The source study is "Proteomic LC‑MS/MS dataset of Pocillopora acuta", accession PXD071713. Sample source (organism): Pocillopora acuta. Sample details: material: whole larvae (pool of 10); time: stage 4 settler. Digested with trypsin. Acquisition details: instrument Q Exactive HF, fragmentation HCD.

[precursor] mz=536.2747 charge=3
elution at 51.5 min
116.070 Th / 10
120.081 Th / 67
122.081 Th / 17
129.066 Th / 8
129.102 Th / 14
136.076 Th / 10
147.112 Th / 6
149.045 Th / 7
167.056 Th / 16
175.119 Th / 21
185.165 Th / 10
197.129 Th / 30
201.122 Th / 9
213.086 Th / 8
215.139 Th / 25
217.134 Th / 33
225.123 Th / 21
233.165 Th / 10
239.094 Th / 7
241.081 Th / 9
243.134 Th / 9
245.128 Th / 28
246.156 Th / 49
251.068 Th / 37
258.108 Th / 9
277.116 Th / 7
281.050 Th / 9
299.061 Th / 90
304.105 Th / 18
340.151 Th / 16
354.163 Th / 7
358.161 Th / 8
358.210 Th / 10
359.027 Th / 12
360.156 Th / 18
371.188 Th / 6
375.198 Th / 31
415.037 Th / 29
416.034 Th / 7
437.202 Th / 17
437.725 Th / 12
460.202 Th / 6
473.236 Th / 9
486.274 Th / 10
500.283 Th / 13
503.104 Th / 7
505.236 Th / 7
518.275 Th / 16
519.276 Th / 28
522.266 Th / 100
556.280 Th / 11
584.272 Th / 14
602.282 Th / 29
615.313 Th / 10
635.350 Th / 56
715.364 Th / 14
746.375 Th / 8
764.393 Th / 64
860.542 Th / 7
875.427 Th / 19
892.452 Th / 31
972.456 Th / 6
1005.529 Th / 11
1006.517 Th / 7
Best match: ELDPFLQELFEAR
Assignment confidence: confident
Other contenders: none found
Mods: none | Chemical formula: C74H111N17O23 | Calculated monoisotopic mass: 1605.8039 Da | Precursor mass error: -1.0 ppm | Cleavages seen: 10 of 12 | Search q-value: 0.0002 | Stretches of unproven order: E1-L2, P4-F5
Explained peaks: immonium F 120.081 | y1 175.119 | DP internal 213.086 | a2 215.139 | PF-CO internal 217.134 | b2-H2O 225.123 | b2 243.134 | PF internal 245.128 | y2 246.156 | QE internal 258.108 | FE internal 277.116 | b3-H2O 340.151 | b3 358.161 | PFL internal 358.210 | DPF internal 360.156 | y3 375.198 | b4-H2O 437.202 | y7-H2O++ 437.725 | LDPF internal 473.236 | PFLQ internal 486.274 | y4-NH3 505.236 | y4 522.266 | b5-H2O 584.272 | b5 602.282 | PFLQE internal 615.313 | y5 635.350 | b6 715.364 | y6-H2O 746.375 | y6 764.393 | y7-NH3 875.427 | y7 892.452 | y8 1005.529